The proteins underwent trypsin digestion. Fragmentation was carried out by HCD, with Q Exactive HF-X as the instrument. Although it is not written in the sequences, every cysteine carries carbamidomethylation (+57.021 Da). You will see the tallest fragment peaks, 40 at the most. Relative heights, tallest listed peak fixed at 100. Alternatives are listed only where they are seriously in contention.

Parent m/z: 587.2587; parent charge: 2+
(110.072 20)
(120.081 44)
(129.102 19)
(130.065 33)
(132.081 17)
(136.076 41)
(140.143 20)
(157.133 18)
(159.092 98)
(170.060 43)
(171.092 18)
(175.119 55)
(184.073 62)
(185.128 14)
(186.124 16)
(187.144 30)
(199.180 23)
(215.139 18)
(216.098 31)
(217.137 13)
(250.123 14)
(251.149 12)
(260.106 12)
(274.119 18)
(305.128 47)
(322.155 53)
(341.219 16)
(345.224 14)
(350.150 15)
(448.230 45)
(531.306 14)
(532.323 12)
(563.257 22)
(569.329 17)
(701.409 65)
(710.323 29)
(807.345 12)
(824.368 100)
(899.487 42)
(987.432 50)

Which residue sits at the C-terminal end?
Arginine [R].

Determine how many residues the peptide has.
Residues: 8.

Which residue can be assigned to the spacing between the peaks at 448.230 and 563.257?
For a gap of 115.027, the match is aspartate (D), with residue mass 115.027.

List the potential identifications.
WYNFDSWR, firm

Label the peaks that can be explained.
120.081 [imm. F] | 136.076 [imm. Y] | 159.092 [imm. W] | 175.119 [y1] | 274.119 [int SW] | 322.155 [a2] | 350.150 [b2] | 448.230 [y3] | 563.257 [y4] | 710.323 [y5] | 807.345 [y6-NH3] | 824.368 [y6] | 987.432 [y7]

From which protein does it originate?
Zuotin and related molecular chaperones (DnaJ superfamily), contains DNA-binding domains (A0A0F7SL72), residues 235 to 242.